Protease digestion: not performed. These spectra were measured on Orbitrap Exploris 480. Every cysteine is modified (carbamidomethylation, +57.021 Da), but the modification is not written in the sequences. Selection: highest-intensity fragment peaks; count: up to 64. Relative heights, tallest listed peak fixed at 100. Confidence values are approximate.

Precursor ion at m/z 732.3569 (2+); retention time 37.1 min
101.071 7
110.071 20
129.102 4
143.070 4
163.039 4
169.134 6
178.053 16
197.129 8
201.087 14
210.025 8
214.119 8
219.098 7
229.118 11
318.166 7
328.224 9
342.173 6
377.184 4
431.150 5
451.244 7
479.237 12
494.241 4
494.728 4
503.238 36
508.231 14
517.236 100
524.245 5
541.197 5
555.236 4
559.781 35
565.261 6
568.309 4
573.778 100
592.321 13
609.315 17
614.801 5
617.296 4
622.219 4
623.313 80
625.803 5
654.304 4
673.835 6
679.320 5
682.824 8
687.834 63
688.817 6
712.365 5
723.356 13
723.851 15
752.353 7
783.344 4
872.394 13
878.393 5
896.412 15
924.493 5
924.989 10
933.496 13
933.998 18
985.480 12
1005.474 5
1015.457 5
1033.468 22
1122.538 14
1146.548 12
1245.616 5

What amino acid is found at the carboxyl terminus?
Alanine, i.e. A.

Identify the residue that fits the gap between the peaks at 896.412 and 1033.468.
The gap equals 137.056 and corresponds to histidine (H), which has a residue mass of 137.059.

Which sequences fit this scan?
VNQHLCGSHLVEA
Conf.: very strong
Close rivals: none found

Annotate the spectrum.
{"517.236": "b9^2", "573.778": "b10^2", "623.313": "b11^2", "687.834": "b12^2", "1033.468": "b9", "110.071": "immonium H", "723.851": "precursor-NH3^2", "896.412": "b8", "201.087": "y2-H2O", "508.231": "b9-H2O^2", "1122.538": "y10", "592.321": "b5", "872.394": "y8", "723.356": "precursor-H2O^2", "985.480": "y9", "1146.548": "b10", "479.237": "b4", "229.118": "int VE", "682.824": "y12^2", "214.119": "b2", "752.353": "b6", "101.071": "immonium Q", "219.098": "y2", "318.166": "y3", "451.244": "a4", "565.261": "b10-NH3^2", "1015.457": "b9-H2O", "878.393": "b8-H2O", "1005.474": "a9", "614.801": "b11-NH3^2", "712.365": "y7", "625.803": "y11^2", "1245.616": "b11", "679.320": "b12-NH3^2", "568.309": "y5"}

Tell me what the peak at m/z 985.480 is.
It is y9 at m/z 985.480: the last 9 residues (LCGSHLVEA), charge 1+.